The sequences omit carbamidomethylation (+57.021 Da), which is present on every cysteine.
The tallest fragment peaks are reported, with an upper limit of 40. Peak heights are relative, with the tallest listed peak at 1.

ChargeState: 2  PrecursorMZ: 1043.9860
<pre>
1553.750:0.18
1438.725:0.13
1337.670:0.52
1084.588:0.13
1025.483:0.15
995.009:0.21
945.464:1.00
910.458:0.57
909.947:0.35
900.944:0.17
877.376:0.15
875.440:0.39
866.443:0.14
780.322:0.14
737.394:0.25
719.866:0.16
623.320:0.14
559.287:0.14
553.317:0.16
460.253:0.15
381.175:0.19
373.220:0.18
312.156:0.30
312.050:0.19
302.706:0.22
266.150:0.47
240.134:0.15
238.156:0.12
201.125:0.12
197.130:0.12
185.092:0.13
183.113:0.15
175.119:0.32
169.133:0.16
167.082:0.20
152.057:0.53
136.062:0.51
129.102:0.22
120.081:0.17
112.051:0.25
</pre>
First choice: VAS[Phospho]PVDTPSKDSSIYSPTR (secure, 99%)
PTMs: phosphorylation on S3 | Elemental formula: C86H140N23O35P | Calculated monoisotopic mass: 2085.9620 Da | Precursor error: -2.2 ppm | Intensity explained: 60% | Source protein: Polarized growth protein Boi2 (NCU06648, Q7S7I3) | Residues: 620-638 | Taxon: Neurospora crassa
Fragment ions:
167.082	int(PS-H2O)
169.133	int(PV-CO)
175.119	y1+
183.113	int(SI-H2O)
185.092	int(PS)
197.130	int(PV)
201.125	int(SI)
240.134	b3-H3PO4+
312.156	int(PVD)
373.220	y3+
460.253	y4+
623.320	y5+
719.866	y13++
866.443	y16-H2O++
875.440	y16++
909.947	y17-H3PO4++
910.458	y8+
945.464	y18-H3PO4++
995.009	p-H3PO4++
1025.483	y9+
1337.670	y12+
1438.725	y13+
1553.750	y14+

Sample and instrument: Derived from Neurospora crassa. Experimental condition: strain: FGSC 2489; genotype: wild type; medium: Vogel's salts, pre-grown on 2% sucrose; treatment: D-galacturonic acid + L-rhamnose; dose: 1 mM each; time: 2 minute; extract: IMAC phosphopeptide enrichment. For digestion, trypsin was used. The mass spectrometer used for acquisition was Q Exactive.